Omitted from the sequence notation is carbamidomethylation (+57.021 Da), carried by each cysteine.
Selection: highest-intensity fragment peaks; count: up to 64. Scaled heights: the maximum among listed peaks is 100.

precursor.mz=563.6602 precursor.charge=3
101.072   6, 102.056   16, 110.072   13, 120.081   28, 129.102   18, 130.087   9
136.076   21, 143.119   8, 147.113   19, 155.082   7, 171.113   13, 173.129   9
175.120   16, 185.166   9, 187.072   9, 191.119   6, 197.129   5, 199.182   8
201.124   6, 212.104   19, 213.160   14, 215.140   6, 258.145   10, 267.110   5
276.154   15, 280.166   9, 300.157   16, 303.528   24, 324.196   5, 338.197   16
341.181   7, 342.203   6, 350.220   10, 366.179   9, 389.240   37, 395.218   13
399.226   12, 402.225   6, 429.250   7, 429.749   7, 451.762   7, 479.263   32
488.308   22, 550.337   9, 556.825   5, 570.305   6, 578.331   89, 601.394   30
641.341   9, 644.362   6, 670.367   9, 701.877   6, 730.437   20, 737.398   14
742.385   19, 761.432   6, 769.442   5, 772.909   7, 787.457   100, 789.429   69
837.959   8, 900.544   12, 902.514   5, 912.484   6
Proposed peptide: VLHEVPNIGELVLEK
Match confidence: 99%
Other candidates: none close
Mods: none
Calculated mass: 1687.9509 Da
Precursor error: +4.7 ppm
Matched intensity: 72%
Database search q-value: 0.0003
Measured neutral mass: 1687.959 Da
Stretches of unproven order: V1-L2
Peak labels:
787.457	y7
578.331	b5
789.429	b7
389.240	y3
479.263	b4
601.394	y5
488.308	y4
730.437	y6
147.113	y1
212.104	int. PN
129.102	y1-H2O
300.157	int. IGE
102.056	Imm-E
338.197	b6(2+)
276.154	y2
213.160	b2
171.113	int. IG
110.072	Imm-H
395.218	b7(2+)
399.226	int. GELV
900.544	y8
258.145	y2-H2O
350.220	b3
366.179	int. HEV
185.166	a2
187.072	int. GE
130.087	y1-NH3
550.337	a5
143.119	int. IG-CO
451.762	b8(2+)
761.432	a7
342.203	int. ELV
267.110	int. HE
902.514	b8
197.129	int. VP
769.442	y7-H2O

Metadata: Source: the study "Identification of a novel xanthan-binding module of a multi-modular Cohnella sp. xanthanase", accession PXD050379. The analysed material came from Cohnella sp. The peptides come from proteins digested with trypsin. The mass spectrometer used was Q Exactive HF, with HCD as the fragmentation method.